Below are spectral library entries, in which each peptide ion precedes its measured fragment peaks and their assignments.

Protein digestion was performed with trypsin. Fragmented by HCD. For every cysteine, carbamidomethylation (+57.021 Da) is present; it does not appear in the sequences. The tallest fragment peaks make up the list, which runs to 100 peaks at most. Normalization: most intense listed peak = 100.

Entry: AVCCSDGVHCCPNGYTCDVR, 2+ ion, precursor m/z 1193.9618
126.927, Intensität 2; 133.043, Intensität 7 [imm(C(cam))]
143.118, Intensität 2 [a(2)]; 175.103, Intensität 1
175.119, Intensität 20 [y(1)]; 178.064, Intensität 2
257.161, Intensität 4 [y(2)-NH3]; 274.186, Intensität 100 [y(2)]
284.172, Intensität 1; 294.155, Intensität 1 [GVH internal]
298.097, Intensität 3 [HC internal]; 303.432, Intensität 5
321.067, Intensität 6 [CC internal]; 331.142, Intensität 8 [b(3)]
348.170, Intensität 2; 389.215, Intensität 4 [y(3)]
400.165, Intensität 2; 408.101, Intensität 1 [CCS internal]
491.182, Intensität 3 [b(4)]; 505.120, Intensität 2
519.190, Intensität 2; 523.126, Intensität 12 [CCSD internal]
549.247, Intensität 6 [y(4)]; 614.218, Intensität 1
650.292, Intensität 18 [y(5)]; 651.309, Intensität 2
679.223, Intensität 3; 693.231, Intensität 8 [b(6)]
750.254, Intensität 11 [b(7)]; 769.796, Intensität 15 [y(12)++]
770.790, Intensität 3; 813.359, Intensität 5 [y(6)]
814.351, Intensität 1; 816.279, Intensität 4
821.330, Intensität 5 [a(8)]; 831.318, Intensität 2 [b(8)-H2O]
839.336, Intensität 2 [y(14)-NH3++]; 847.844, Intensität 27 [y(14)++]
849.318, Intensität 10 [b(8)]; 870.375, Intensität 14 [y(7)]
905.360, Intensität 4 [y(15)++]; 940.365, Intensität 2 [y(16)-NH3++]
948.874, Intensität 6 [y(16)++]; 958.388, Intensität 9 [a(9)]
968.372, Intensität 2 [b(9)-H2O]; 984.427, Intensität 4 [y(8)]
986.378, Intensität 27 [b(9)]; 1020.358, Intensität 2
1028.892, Intensität 7 [y(17)++]; 1063.914, Intensität 2
1064.452, Intensität 3 [y(9)-NH3]; 1081.470, Intensität 54 [y(9)]
1099.903, Intensität 2 [y(18)-H2O++]; 1100.407, Intensität 5 [y(18)-NH3++]
1101.394, Intensität 2; 1108.907, Intensität 16 [y(18)++]
1109.403, Intensität 24 [y(18)++ iso1]; 1109.882, Intensität 6
1118.424, Intensität 5 [a(10)]; 1129.391, Intensität 2
1130.661, Intensität 6; 1139.438, Intensität 1
1139.952, Intensität 3; 1146.413, Intensität 16 [b(10)]
1148.456, Intensität 5; 1158.441, Intensität 2 [y(19)++]
1163.935, Intensität 2; 1164.423, Intensität 1
1176.447, Intensität 5; 1176.926, Intensität 6
1184.959, Intensität 17 [precursor-H2O++]; 1185.447, Intensität 33 [precursor-NH3++]
1215.425, Intensität 7; 1224.489, Intensität 3 [y(10)-NH3]
1241.501, Intensität 35 [y(10)]; 1241.803, Intensität 1
1265.406, Intensität 6; 1278.435, Intensität 6
1289.446, Intensität 1; 1306.440, Intensität 20 [b(11)]
1384.503, Intensität 6 [y(11)-NH3]; 1401.530, Intensität 47 [y(11)]
1421.512, Intensität 5; 1422.497, Intensität 1
1517.556, Intensität 5 [b(13)]; 1521.565, Intensität 4 [y(12)-NH3]
1538.592, Intensität 57 [y(12)]; 1574.567, Intensität 1 [b(14)]
1637.672, Intensität 3 [y(13)]; 1694.683, Intensität 18 [y(14)]
1709.628, Intensität 1 [a(15)]; 1737.620, Intensität 7 [b(15)]
1809.712, Intensität 4 [y(15)]; 1810.691, Intensität 2
1838.669, Intensität 1 [b(16)]; 1896.746, Intensität 4 [y(16)]
2096.729, Intensität 3 [b(18)-NH3]; 2113.735, Intensität 21 [b(18)]
2115.700, Intensität 8; 2212.772, Intensität 3 [b(19)]
Reliability: 0.99

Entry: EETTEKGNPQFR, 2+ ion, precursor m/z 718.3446
126.923, Intensität 2; 129.102, Intensität 34
130.050, Intensität 2; 130.086, Intensität 4
147.113, Intensität 5; 175.120, Intensität 15 [y(1)]
185.092, Intensität 7 [TT-H2O internal]; 195.076, Intensität 3
201.122, Intensität 4; 203.102, Intensität 4 [TT internal]
213.087, Intensität 7; 226.118, Intensität 4 [PQ internal]
229.118, Intensität 7; 231.098, Intensität 16 [a(2)]
240.134, Intensität 12 [EK-H2O internal]; 241.082, Intensität 12 [b(2)-H2O]
258.145, Intensität 6 [EK internal]; 259.093, Intensität 20 [b(2)]
296.123, Intensität 3; 303.376, Intensität 3
314.133, Intensität 7; 322.187, Intensität 8 [y(2)]
324.121, Intensität 3; 329.127, Intensität 3
332.144, Intensität 5 [a(3)]; 332.192, Intensität 4
342.129, Intensität 13 [b(3)-H2O]; 360.139, Intensität 6 [b(3)]
381.141, Intensität 2; 390.203, Intensität 2
397.172, Intensität 2; 407.155, Intensität 12
423.731, Intensität 14 [y(7)++]; 425.167, Intensität 15
443.175, Intensität 13 [b(4)-H2O]; 457.181, Intensität 3
461.190, Intensität 3 [b(4)]; 470.190, Intensität 2
472.247, Intensität 4; 479.247, Intensität 2 [y(8)-H2O++]
488.254, Intensität 5 [y(8)++]; 495.225, Intensität 5
530.272, Intensität 6 [y(4)-NH3]; 533.295, Intensität 2
538.777, Intensität 14 [y(9)++]; 547.299, Intensität 47 [y(4)]
550.226, Intensität 8; 554.207, Intensität 8
558.282, Intensität 4; 559.749, Intensität 3
572.213, Intensität 13; 580.295, Intensität 6 [y(10)-H2O++]
585.215, Intensität 2; 589.301, Intensität 50 [y(10)++]
590.227, Intensität 6 [b(5)]; 600.784, Intensität 5
631.305, Intensität 2; 636.325, Intensität 2
639.825, Intensität 8; 644.814, Intensität 4 [y(11)-H2O++]
653.820, Intensität 12 [y(11)++]; 654.357, Intensität 45
661.342, Intensität 16 [y(5)]; 678.319, Intensität 2
686.338, Intensität 5; 687.323, Intensität 6
691.333, Intensität 6; 691.825, Intensität 2
696.323, Intensität 4; 700.339, Intensität 18
700.828, Intensität 11; 701.320, Intensität 5
708.831, Intensität 3; 709.339, Intensität 100 [precursor-H2O++]
710.329, Intensität 2; 712.296, Intensität 4
712.633, Intensität 7; 749.368, Intensität 8
757.335, Intensität 4 [b(7)-H2O]; 771.275, Intensität 4
775.341, Intensität 3 [b(7)]; 829.424, Intensität 4 [y(7)-NH3]
846.458, Intensität 58 [y(7)]; 871.380, Intensität 8 [b(8)-H2O]
878.410, Intensität 7; 882.323, Intensität 3
889.389, Intensität 10 [b(8)]; 890.868, Intensität 2
900.319, Intensität 8; 918.328, Intensität 9
975.502, Intensität 32 [y(8)]; 989.443, Intensität 3
1007.453, Intensität 10; 1058.538, Intensität 2 [y(9)-H2O]
1063.495, Intensität 5; 1076.547, Intensität 22 [y(9)]
1118.488, Intensität 4; 1136.501, Intensität 10
1177.597, Intensität 16 [y(10)]; 1235.568, Intensität 2
Reliability: 0.99

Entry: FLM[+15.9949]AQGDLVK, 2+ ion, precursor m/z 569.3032
120.081, Intensität 88 [imm(F)]; 126.941, Intensität 4
129.102, Intensität 10 [y(1)-H2O]; 130.086, Intensität 15 [y(1)-NH3]
136.075, Intensität 12; 147.113, Intensität 26 [y(1)]
175.119, Intensität 5; 180.101, Intensität 12
191.085, Intensität 4 [M[+15.9949]A-CO internal]; 197.128, Intensität 4
200.101, Intensität 3 [AQ internal]; 210.023, Intensität 3
219.080, Intensität 4 [M[+15.9949]A internal]; 233.164, Intensität 100 [a(2)]
244.164, Intensität 4; 246.180, Intensität 12 [y(2)]
261.129, Intensität 5; 261.159, Intensität 35 [b(2)]
286.139, Intensität 4 [GDL internal]; 303.433, Intensität 9
316.161, Intensität 3; 344.197, Intensität 4 [b(3)-CH4SO]
347.140, Intensität 3 [M[+15.9949]AQ internal]; 359.263, Intensität 13 [y(3)]
397.167, Intensität 3; 407.226, Intensität 9 [y(8)-CH4SO++]
408.194, Intensität 19 [b(3)]; 431.259, Intensität 3
439.225, Intensität 13 [y(8)++]; 463.767, Intensität 6 [y(9)-CH4SO++]
495.765, Intensität 9 [y(9)++]; 531.315, Intensität 31 [y(5)]
537.301, Intensität 14 [precursor-CH4SO++]; 642.343, Intensität 11 [y(6)-NH3]
659.377, Intensität 20 [y(6)]; 730.408, Intensität 81 [y(7)]
779.326, Intensität 4 [b(7)]; 813.445, Intensität 62 [y(8)-CH4SO]
877.442, Intensität 73 [y(8)]; 990.524, Intensität 5 [y(9)]
Reliability: 0.99

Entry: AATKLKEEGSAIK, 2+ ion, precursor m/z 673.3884
126.917, Intensität 3; 129.102, Intensität 100 [y(1)-H2O]
130.086, Intensität 23 [y(1)-NH3]; 136.076, Intensität 3
143.082, Intensität 14 [b(2)]; 147.113, Intensität 45 [y(1)]
157.097, Intensität 5; 157.134, Intensität 5
175.119, Intensität 9; 189.087, Intensität 3
197.164, Intensität 2; 199.108, Intensität 5
204.135, Intensität 2; 212.139, Intensität 13 [TK-H2O internal]
215.139, Intensität 9; 221.095, Intensität 2
226.119, Intensität 3 [b(3)-H2O]; 226.155, Intensität 3
230.150, Intensität 37 [TK internal]; 234.145, Intensität 3
242.187, Intensität 7 [y(2)-H2O]; 243.135, Intensität 6
244.129, Intensität 12 [b(3)]; 249.091, Intensität 9
260.197, Intensität 19 [y(2)]; 276.167, Intensität 9
301.188, Intensität 2 [ATK internal]; 331.235, Intensität 3 [y(3)]
354.214, Intensität 16 [b(4)-H2O]; 372.224, Intensität 12 [b(4)]
375.236, Intensität 3; 409.122, Intensität 6
426.234, Intensität 3; 440.211, Intensität 3
457.314, Intensität 7 [a(5)]; 467.297, Intensität 15 [b(5)-H2O]
472.758, Intensität 3; 475.286, Intensität 17 [y(5)]
485.309, Intensität 34 [b(5)]; 491.276, Intensität 3
499.275, Intensität 2 [b(10)-H2O++]; 503.295, Intensität 8
520.789, Intensität 5; 525.784, Intensität 6
529.797, Intensität 9; 531.274, Intensität 12
534.789, Intensität 12 [b(11)-H2O++]; 543.794, Intensität 14 [b(11)++]
548.730, Intensität 3; 551.829, Intensität 22 [y(10)++]
586.337, Intensität 17; 590.335, Intensität 9
593.346, Intensität 8 [y(11)-H2O++]; 600.334, Intensität 6 [b(12)++]
602.257, Intensität 3; 602.354, Intensität 43 [y(11)++]
604.329, Intensität 19 [y(6)]; 607.809, Intensität 3
609.336, Intensität 3; 613.408, Intensität 5 [b(6)]
616.810, Intensität 2; 637.872, Intensität 14 [y(12)++]
640.811, Intensität 6; 640.977, Intensität 15
641.314, Intensität 10; 645.303, Intensität 2
655.375, Intensität 9; 661.394, Intensität 3
663.814, Intensität 6; 664.290, Intensität 4
664.387, Intensität 46 [precursor-H2O++]; 697.348, Intensität 2
715.361, Intensität 16 [y(7)-H2O]; 724.441, Intensität 6 [b(7)-H2O]
733.374, Intensität 35 [y(7)]; 742.448, Intensität 6 [b(7)]
750.360, Intensität 5; 772.421, Intensität 2
807.378, Intensität 27; 828.445, Intensität 3
843.462, Intensität 8 [y(8)-H2O]; 845.393, Intensität 2
861.468, Intensität 72 [y(8)]; 871.494, Intensität 9 [b(8)]
926.485, Intensität 3; 936.425, Intensität 13
944.506, Intensität 10; 956.537, Intensität 10 [y(9)-H2O]
974.552, Intensität 77 [y(9)]; 1015.551, Intensität 5 [b(10)]
1057.592, Intensität 8; 1068.566, Intensität 10 [b(11)-H2O]
1086.580, Intensität 34 [b(11)]; 1096.447, Intensität 15
1102.646, Intensität 15 [y(10)]; 1103.577, Intensität 10
1181.647, Intensität 3 [b(12)-H2O]; 1197.488, Intensität 2
1199.665, Intensität 29 [b(12)]; 1203.694, Intensität 9 [y(11)]
Reliability: 0.99

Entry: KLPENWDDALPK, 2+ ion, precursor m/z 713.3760
120.081, Intensität 42; 122.081, Intensität 3
126.943, Intensität 7; 129.102, Intensität 100 [y(1)-H2O]
130.086, Intensität 8 [y(1)-NH3]; 136.076, Intensität 31
147.113, Intensität 18 [y(1)]; 155.082, Intensität 4
157.134, Intensität 13; 159.091, Intensität 4 [imm(W)]
169.097, Intensität 4; 171.113, Intensität 4
173.092, Intensität 3; 173.128, Intensität 4
175.120, Intensität 13; 183.149, Intensität 4
185.092, Intensität 4; 185.128, Intensität 13
185.165, Intensität 14; 186.087, Intensität 4
187.071, Intensität 3; 187.144, Intensität 7
197.128, Intensität 3; 197.165, Intensität 3
199.108, Intensität 8; 199.180, Intensität 12
200.139, Intensität 4; 201.086, Intensität 3
201.123, Intensität 12; 207.113, Intensität 4
211.144, Intensität 6; 213.087, Intensität 7
213.159, Intensität 3; 215.139, Intensität 8
216.097, Intensität 4; 217.133, Intensität 10
226.118, Intensität 3; 226.155, Intensität 8 [y(2)-H2O]
227.102, Intensität 13; 227.175, Intensität 4
229.118, Intensität 7; 233.165, Intensität 13
235.107, Intensität 12; 240.134, Intensität 3
242.186, Intensität 9 [b(2)]; 243.133, Intensität 3
244.165, Intensität 65 [y(2)]; 245.127, Intensität 4
249.123, Intensität 4; 254.150, Intensität 3
261.160, Intensität 15; 288.203, Intensität 3
300.156, Intensität 4 [DAL internal]; 341.144, Intensität 4 [PEN internal]
358.167, Intensität 3; 428.284, Intensität 7 [y(4)]
444.257, Intensität 3; 513.287, Intensität 28
580.641, Intensität 4; 592.782, Intensität 32 [y(10)++]
602.309, Intensität 7; 635.660, Intensität 3
642.252, Intensität 6 [PENWD internal]; 650.328, Intensität 3
704.359, Intensität 3 [precursor-H2O++]; 706.315, Intensität 3
715.314, Intensität 3; 729.397, Intensität 3
757.278, Intensität 3 [PENWDD internal]; 764.415, Intensität 8
807.393, Intensität 3; 822.433, Intensität 3
823.405, Intensität 3; 824.397, Intensität 8
828.310, Intensität 3; 844.432, Intensität 3 [y(7)]
866.403, Intensität 16 [b(7)-NH3]; 870.452, Intensität 8
881.453, Intensität 3; 902.452, Intensität 3
902.948, Intensität 7; 924.373, Intensität 7
939.447, Intensität 12; 941.399, Intensität 10
958.459, Intensität 13 [y(8)]; 980.520, Intensität 7
998.472, Intensität 3 [b(8)]; 1025.562, Intensität 15
1051.524, Intensität 4; 1052.515, Intensität 11
1069.485, Intensität 6 [b(9)]; 1070.502, Intensität 3
1071.510, Intensität 4; 1087.513, Intensität 7 [y(9)]
1104.487, Intensität 4; 1165.571, Intensität 10 [b(10)-NH3]
1181.583, Intensität 3; 1182.573, Intensität 11 [b(10)]
1184.561, Intensität 36 [y(10)]; 1242.564, Intensität 3
Reliability: 0.99